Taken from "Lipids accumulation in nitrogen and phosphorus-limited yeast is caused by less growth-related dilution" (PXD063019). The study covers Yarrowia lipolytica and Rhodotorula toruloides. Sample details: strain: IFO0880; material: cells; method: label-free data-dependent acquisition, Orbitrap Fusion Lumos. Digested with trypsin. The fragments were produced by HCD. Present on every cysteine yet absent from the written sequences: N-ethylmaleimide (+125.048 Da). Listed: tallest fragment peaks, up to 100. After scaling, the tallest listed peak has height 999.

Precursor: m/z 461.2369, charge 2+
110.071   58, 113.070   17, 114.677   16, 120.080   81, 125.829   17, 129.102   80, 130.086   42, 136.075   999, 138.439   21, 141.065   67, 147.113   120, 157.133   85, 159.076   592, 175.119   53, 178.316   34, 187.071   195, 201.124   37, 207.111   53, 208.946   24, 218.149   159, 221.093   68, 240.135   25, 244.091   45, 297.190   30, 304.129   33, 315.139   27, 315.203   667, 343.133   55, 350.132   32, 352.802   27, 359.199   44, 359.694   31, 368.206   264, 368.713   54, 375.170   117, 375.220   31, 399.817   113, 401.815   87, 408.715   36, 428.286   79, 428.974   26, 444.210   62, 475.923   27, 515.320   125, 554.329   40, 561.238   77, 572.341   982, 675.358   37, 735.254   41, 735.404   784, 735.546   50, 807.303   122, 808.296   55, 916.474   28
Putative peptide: DAYGSLPAK
Est. probability: 0.99
Chemical formula: C41H64N10O14; Monoisotopic mass: 920.4603 Da; Mass error: -1.2 ppm; Matched intensity: 76%; Cleavages seen: 7 of 8
Labelled peaks: 136.075 (Imm-Y), 572.341 (y6), 735.404 (y7), 315.203 (y3), 159.076 (a2), 368.206 (y7^2+), 187.071 (b2), 218.149 (y2), 515.320 (y5), 147.113 (y1), 129.102 (y1-18), 428.286 (y4), 221.093 (int(YG)), 359.199 (y7-18^2+), 130.086 (y1-17), 554.329 (y6-18), 201.124 (y2-17), 350.132 (b3), 359.694 (y7-17^2+), 297.190 (y3-18)